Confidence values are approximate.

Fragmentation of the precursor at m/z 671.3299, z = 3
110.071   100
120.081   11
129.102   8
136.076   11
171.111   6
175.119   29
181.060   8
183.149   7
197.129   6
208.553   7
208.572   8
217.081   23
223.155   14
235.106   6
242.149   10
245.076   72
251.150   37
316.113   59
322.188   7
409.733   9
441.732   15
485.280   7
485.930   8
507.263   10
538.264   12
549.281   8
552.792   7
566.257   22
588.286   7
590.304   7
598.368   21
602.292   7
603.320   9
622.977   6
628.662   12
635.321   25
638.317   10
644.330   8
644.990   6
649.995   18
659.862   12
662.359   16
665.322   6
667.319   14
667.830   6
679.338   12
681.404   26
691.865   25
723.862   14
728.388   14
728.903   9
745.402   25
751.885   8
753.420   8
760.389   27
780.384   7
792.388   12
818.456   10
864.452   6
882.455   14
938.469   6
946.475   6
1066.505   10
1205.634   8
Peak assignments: 175.119 [y1 +R] | 549.281 [y4 +NLM[Oxidation]] | 662.359 [y5 +L] | 588.286 [y9²⁺] | 667.319 [y11²⁺ +TG] | 723.862 [y12²⁺ +L] | 792.388 [y13²⁺ +H] | 245.076 [b2 +DE] | 316.113 [b3 +A] | 566.257 [b5 +LH] | 679.338 [b6 +L] | 780.384 [b7 +T] | 938.469 [b9 +GT] | 1066.505 [b10 +Q] | 602.292 [b11²⁺ +H] | 485.280 [y4-CH4SO] | 598.368 [y5-CH4SO] | 745.402 [y6-CH4SO] | 882.455 [y7-CH4SO] | 635.321 [y11-CH4SO²⁺] | 691.865 [y12-CH4SO²⁺] | 760.389 [y13-CH4SO²⁺] | 217.081 [a2] | 538.264 [a5] | 649.995 [prec-CH4SO³⁺] | 665.322 [prec-H2O³⁺] | 223.155 [internal-LH-CO] | 251.150 [internal-LH] | 322.188 [internal-ALH] | 110.071 [immonium H]
Putative IDs:
1) DEALHLTGTQHM[Oxidation]LNLM[Oxidation]R - 99%
PTMs: oxidation on M12 and oxidation on M16
Formula: C83H138N26O28S2
Monoisotopic mass: 2010.9615 Da
Precursor error: +3.1 ppm
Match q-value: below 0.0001

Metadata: The protease here was trypsin. MS instrument: Q Exactive | fragmentation: HCD.